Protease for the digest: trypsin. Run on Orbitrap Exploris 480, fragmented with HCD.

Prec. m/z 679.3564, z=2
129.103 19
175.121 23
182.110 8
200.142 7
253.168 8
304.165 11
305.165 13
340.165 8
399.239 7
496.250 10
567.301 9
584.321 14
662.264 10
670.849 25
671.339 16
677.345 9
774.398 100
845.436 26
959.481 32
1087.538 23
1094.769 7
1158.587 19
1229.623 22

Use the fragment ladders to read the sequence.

Taking the precursor at m/z 679.3564 with its charge of 2+, we get a neutral mass of 1356.698 Da.

y ladder (C-terminus first), start = water + proton (19.018):
y1 175.121: +156.103 = R
y(n) 677.345: +502.224 = an open gap
y(n) 774.398: +97.053 = P
y(n) 845.436: +71.038 = A
y(n) 959.481: +114.045 = N
y(n) 1087.538: +128.057 = Q
y(n) 1158.587: +71.049 = A
y(n) 1229.623: +71.036 = A
Remaining mass between the last y ion and MH+: 128.08 = K

Reading from the N-terminal end, the b series starts at a proton (1.007):
b2 200.142: +199.135 = a gap (could be A + K, in either order)
b4 399.239: +199.097 = a gap (could be A + Q, in either order)
b6 584.321: +185.082 = a gap (could be A + N, or G + Q, in either order)

What the steps support is KAAQNAP(502.224 Da)R; they leave the rest open.

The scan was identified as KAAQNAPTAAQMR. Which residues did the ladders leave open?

502.224 = TAAQM (calculated 502.221)
The whole peptide comes to 1356.693 Da, against 1356.698 measured.

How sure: confident
Fragment assignments: 175.12 [y1], 677.35 [y6], 774.40 [y7], 845.44 [y8], 959.48 [y9], 1087.54 [y10], 1158.59 [y11], 1229.62 [y12], 200.14 [b2], 399.24 [b4], 584.32 [b6], 253.17 [b3-H2O], 496.25 [b5-NH3], 567.30 [b6-NH3], 670.85 [precursor-NH3++]